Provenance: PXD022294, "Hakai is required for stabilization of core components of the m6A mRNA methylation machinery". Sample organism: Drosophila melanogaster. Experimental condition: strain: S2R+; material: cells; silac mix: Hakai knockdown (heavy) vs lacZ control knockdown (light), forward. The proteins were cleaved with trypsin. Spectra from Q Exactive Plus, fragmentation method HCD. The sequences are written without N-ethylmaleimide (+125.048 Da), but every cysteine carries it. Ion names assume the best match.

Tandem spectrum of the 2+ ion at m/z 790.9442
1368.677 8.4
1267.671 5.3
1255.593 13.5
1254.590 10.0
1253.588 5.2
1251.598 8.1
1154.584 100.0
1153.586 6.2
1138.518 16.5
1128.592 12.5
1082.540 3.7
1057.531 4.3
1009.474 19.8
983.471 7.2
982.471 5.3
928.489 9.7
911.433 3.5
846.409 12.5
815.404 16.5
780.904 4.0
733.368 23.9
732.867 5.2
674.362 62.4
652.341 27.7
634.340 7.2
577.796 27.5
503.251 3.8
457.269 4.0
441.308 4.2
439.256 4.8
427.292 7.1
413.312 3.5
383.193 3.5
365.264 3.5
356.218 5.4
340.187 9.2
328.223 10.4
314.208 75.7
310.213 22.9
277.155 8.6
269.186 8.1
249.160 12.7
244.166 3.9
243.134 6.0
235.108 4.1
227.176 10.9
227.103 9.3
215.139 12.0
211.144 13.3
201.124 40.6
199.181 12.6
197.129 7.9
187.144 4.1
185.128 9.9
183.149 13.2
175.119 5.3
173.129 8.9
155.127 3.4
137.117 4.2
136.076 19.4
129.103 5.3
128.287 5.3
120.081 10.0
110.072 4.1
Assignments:
1154.584	y9
314.208	b3
201.124	b2
652.341	y5
577.796	y9++
136.076	imm(Y)
815.404	y6
211.144	LP internal
183.149	LP-CO internal
249.160	LY-CO internal
199.181	LL-CO internal
215.139	EL-CO internal
227.176	LL internal
185.128	y1
928.489	y7
227.103	PE internal
340.187	LPE internal
173.129	a2
277.155	LY internal
634.340	y10++
427.292	b4
243.134	EL internal
1267.671	y10
1057.531	y8
503.251	PELY internal
Best candidate: SLLLPELYPNQQR[Label:13C(6)15N(4)] [high, 90%]
PTMs: a heavy SILAC label on R13; Mass error: +8.9 ppm; Backbone bonds with an ion: 8 of 12; Protein's organism: Drosophila melanogaster; Order not fixed by the main ion series: S1-L2, P9-Q12